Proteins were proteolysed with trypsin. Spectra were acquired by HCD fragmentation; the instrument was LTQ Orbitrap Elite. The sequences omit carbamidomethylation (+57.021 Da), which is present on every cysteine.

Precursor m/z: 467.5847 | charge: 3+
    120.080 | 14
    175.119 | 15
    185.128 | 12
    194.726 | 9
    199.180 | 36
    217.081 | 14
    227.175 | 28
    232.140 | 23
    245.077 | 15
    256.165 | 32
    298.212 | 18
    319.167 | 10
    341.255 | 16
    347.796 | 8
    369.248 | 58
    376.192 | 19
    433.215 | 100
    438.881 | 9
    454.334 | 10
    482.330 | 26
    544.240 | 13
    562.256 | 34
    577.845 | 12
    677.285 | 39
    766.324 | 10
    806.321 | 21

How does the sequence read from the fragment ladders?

Precursor at m/z 467.5847 and 3+, hence neutral mass 1399.732 Da.

From the C-terminus, the y series, with water plus one proton (19.018) as its origin:
y1 175.119: +156.101 = R
y2 232.140: +57.021 = G
y4 376.192: +144.052 = possibly G + S
y5 433.215: +57.023 = G
y6 562.256: +129.041 = E
y7 677.285: +115.029 = D
y8 806.321: +129.036 = E
Delta (MH+ - last y): 594.42 = a gap of unknown composition

The b ions, taken from the N-terminus, build up from a proton (1.007):
b2 227.175: +226.168 = maybe L/I + L/I
b3 298.212: +71.037 = A
b4 369.248: +71.036 = A
b5 482.330: +113.082 = L/I

Given the precursor mass, the b ion at 482.330 and the y ion at 806.321 break bonds that are 113.10 apart: L/I

Partial sequence: <gap 226.168>AALLEDEG<gap 144.052>GR. L is written for L/I.

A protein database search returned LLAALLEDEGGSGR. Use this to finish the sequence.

LL accounts for the 226.168 gap (calc. 226.168).
GS accounts for the 144.052 gap (calc. 144.053).
The peptide's calculated mass is 1399.731 Da.

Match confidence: high, 99%
Labelled peaks:
  175.119 y1
  185.128 LA internal
  199.180 a2
  217.081 ED-28 internal
  227.175 b2
  232.140 y2
  245.077 ED internal
  256.165 LAA internal
  298.212 b3
  341.255 a4
  369.248 b4
  376.192 y4
  433.215 y5
  454.334 a5
  482.330 b5
  544.240 y6-18
  562.256 y6
  677.285 y7
  806.321 y8